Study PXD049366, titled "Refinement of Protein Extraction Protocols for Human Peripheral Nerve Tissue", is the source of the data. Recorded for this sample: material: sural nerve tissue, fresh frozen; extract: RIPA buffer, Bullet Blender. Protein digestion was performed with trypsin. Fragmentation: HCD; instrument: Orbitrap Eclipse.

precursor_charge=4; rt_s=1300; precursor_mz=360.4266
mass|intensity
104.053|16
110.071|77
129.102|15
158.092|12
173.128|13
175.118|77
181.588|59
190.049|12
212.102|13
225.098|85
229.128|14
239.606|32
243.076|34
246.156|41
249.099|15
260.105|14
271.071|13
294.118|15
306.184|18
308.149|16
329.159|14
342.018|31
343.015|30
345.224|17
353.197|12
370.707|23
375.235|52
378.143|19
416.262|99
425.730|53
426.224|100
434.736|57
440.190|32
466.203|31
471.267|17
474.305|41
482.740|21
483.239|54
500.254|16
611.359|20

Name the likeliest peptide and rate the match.
1. SHSQMQEHVSLR (confidence 99%)

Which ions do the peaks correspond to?
  104.053 Imm-M
  110.071 Imm-H
  158.092 y1-NH3+
  175.118 y1+
  225.098 b2+
  260.105 int QM
  294.118 b3-H2O+
  306.184 y5++
  370.707 y6++
  375.235 y3+
  425.730 y7-H2O++
  426.224 y7-NH3++
  434.736 y7++
  440.190 b4+
  474.305 y4+
  500.254 y8++
  611.359 y5+

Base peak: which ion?
m/z 426.224 is identified as y7-NH3++, representing the last 7 residues (QEHVSLR), charge 2+ after loss of ammonia.

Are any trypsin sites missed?
Zero.

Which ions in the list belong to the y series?
y1, y3, y4, y5, y6, y7 and y8.